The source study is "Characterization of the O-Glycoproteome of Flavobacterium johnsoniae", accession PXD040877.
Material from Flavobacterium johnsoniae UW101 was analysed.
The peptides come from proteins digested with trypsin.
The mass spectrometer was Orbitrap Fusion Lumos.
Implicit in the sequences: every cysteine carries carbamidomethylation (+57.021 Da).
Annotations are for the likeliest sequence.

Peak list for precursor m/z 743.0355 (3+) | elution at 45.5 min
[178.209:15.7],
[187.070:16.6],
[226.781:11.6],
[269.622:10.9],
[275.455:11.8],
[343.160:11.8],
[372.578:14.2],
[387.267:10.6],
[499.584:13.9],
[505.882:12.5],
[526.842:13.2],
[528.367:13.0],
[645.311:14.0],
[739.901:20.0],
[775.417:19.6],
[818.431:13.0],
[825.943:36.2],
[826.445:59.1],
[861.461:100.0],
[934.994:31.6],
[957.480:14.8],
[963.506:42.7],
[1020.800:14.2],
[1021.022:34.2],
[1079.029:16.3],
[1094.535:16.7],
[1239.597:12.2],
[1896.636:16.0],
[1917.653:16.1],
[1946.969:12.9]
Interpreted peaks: 818.43 (y7); 739.90 (y12^2); 775.42 (y13^2); 825.94 (y14^2); 861.46 (y15^2); 934.99 (y16^2); 963.51 (y17^2); 1021.02 (y18^2); 187.07 (b2); 826.45 (y14^2 iso1)
Hits:
  ADDGFATAYRELVEGLRESK (confidence 0.90)
Chemical formula: C96H151N27O34; Precursor mass error: -3.1 ppm; Bonds covered: 8 of 19; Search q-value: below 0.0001; From protein: Dipeptidyl-peptidase (Fjoh_0416, A5FMW8); Protein positions: 537-556; Taxon: Flavobacterium johnsoniae; Residues the ladder does not order: A1-D2, Y9-V13, E14-K20